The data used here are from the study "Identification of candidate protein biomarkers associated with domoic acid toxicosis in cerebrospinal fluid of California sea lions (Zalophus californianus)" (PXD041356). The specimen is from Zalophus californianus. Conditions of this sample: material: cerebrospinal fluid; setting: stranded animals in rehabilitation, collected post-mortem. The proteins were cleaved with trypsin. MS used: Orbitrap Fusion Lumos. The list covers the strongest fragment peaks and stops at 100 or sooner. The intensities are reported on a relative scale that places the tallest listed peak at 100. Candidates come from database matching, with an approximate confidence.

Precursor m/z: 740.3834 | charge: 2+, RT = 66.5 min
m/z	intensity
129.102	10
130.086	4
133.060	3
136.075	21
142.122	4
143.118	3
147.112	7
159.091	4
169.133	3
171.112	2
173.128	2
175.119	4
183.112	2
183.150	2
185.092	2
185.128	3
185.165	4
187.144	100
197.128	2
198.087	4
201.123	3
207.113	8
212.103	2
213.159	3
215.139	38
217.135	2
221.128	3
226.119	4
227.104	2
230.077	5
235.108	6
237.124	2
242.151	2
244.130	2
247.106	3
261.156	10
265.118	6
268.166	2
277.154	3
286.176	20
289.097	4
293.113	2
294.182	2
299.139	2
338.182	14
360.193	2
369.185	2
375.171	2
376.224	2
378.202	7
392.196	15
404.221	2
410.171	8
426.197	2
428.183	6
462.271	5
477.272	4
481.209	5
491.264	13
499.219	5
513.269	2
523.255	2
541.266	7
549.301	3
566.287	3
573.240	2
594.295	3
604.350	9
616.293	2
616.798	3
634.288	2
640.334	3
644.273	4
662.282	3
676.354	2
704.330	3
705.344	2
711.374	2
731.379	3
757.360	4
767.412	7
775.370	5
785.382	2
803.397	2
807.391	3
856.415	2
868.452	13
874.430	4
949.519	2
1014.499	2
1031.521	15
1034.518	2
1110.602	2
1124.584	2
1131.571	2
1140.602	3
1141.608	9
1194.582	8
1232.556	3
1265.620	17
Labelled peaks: y1-H2O at 129.10, y1-NH3 at 130.09, Imm-Y at 136.08, y1 at 147.11, int. IA at 185.13, int. LV-CO at 185.17, a2 at 187.14, b2-H2O at 197.13, int. AY-CO at 207.11, int. LV at 213.16, b2 at 215.14, int. AY at 235.11, int. YT-CO at 237.12, y2-NH3 at 244.13, int. YT-H2O at 247.11, y2 at 261.16, int. YT at 265.12, b3-H2O at 268.17, int. YL at 277.15, b3 at 286.18, int. TYL-H2O at 360.19, y3-NH3 at 375.17, int. YLV at 376.22, int. TYL at 378.20, y3 at 392.20, int. YYT-H2O at 410.17, int. YYT at 428.18, int. TYLV at 477.27, y4 at 491.26, int. AYYT at 499.22, int. YTYL at 541.27, b5-H2O at 594.30, y5 at 604.35, parent-H2O²⁺ at 731.38, y6 at 767.41, y7 at 868.45, y8-NH3 at 1014.50, y8 at 1031.52, y9 at 1194.58, y10 at 1265.62
ID: TIAYYTYLVMNK 0.99
Elemental formula: C70H106N14O19S
Theoretical neutral mass: 1478.7479 Da
Matched intensity: 69%
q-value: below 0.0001
Protein: Complement C3 (C3, A0A6J2C6Z1)
Taxon: Zalophus californianus
Measured neutral mass: 1478.752 Da